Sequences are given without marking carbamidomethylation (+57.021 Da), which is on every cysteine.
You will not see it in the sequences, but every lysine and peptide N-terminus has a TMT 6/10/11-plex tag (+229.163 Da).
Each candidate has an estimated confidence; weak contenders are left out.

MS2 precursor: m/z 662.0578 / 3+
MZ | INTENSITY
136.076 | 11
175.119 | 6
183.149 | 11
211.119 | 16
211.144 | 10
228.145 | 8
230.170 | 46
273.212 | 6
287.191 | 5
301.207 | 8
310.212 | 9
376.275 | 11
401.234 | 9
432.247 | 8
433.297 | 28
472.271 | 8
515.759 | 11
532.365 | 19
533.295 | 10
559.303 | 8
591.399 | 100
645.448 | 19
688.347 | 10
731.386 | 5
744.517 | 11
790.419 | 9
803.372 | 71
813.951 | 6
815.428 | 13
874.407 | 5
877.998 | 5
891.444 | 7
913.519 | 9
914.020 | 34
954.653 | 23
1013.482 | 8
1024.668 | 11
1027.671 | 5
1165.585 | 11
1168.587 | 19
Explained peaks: {"183.149": "internal-PI-CO", "211.144": "internal-PI", "228.145": "internal-AR", "230.170": "whole tag", "287.191": "b1", "310.212": "internal-PIV", "376.275": "y1", "401.234": "b2", "433.297": "y2", "472.271": "b3", "515.759": "b8^2+", "532.365": "y3", "559.303": "b4", "591.399": "y9^2+", "645.448": "y4", "688.347": "b5", "744.517": "y5", "803.372": "b6", "874.407": "b7", "954.653": "y7", "1013.482": "b8-NH3"}
First choice: GNASEDARPIVLVGK, 99%
Modifications: only the fixed ones | Formula: C81[13C]8H152N22[15N]2O26 | Theoretical neutral mass: 1983.1519 Da | Precursor error: -0.2 ppm | Observed mass: 1983.152 Da | Residues whose order the peaks leave open: P9-I10

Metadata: The digesting enzyme was trypsin.